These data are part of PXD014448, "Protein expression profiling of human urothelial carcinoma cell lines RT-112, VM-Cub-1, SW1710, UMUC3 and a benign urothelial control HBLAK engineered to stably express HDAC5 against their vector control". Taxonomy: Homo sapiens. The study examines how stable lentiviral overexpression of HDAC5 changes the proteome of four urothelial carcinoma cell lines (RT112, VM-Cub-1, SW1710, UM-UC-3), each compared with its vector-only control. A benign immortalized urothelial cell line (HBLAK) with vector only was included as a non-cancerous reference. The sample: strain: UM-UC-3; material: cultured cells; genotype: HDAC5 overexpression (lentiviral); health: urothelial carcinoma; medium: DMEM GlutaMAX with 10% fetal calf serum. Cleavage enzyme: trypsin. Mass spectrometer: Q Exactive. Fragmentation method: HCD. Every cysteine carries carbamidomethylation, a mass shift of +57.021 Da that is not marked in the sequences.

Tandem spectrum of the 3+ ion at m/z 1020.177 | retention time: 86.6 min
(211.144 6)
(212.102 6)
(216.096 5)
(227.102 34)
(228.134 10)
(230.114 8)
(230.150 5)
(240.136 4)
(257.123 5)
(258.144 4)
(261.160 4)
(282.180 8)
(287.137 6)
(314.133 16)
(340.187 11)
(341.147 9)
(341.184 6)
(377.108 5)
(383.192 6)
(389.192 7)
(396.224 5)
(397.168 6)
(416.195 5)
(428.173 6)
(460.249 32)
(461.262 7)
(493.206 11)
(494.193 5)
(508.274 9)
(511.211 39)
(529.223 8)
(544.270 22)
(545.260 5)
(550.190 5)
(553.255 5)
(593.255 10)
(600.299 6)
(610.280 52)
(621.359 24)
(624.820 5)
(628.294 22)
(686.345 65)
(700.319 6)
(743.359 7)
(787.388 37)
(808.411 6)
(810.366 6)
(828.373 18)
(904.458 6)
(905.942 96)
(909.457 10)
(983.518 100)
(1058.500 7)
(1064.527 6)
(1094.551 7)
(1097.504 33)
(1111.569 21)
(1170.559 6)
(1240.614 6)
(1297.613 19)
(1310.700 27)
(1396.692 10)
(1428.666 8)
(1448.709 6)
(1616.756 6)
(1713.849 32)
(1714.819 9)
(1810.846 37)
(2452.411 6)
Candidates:
1) NPESTVPIAPELPPSTSTEQPVTPEPTSR (0.99)
Modifications: none
Molecular formula: C132H212N34O49
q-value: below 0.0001
Source protein: Mediator of DNA damage checkpoint protein 1 (MDC1, Q14676)
Protein positions: 1362-1390
Protein's organism: Homo sapiens
Precursor neutral mass: 3057.509 Da
Residues whose order the peaks leave open: N1-P2, P7-A9, P10-L12, S15-T18, P21-V22, P24-E25, P26-R29
Peaks accounted for:
y4 460.25
y6 686.35
y7 787.39
y9 983.52
y10 1111.57
y11 1240.61
y15 1616.76
y16 1713.85
y17 1810.85
y17^2 905.94
b2 212.10
b3 341.15
b4 428.17
b5 529.22
b6 628.29
b9 909.46
y10-NH3 1094.55
b5-H2O 511.21
b6-H2O 610.28
a6 600.30
internal PI 211.14
internal PE 227.10
internal PIA 282.18
internal PES 314.13
internal PEL 340.19
internal PPST 383.19
internal PIAPE 508.27
internal PIAPEL 621.36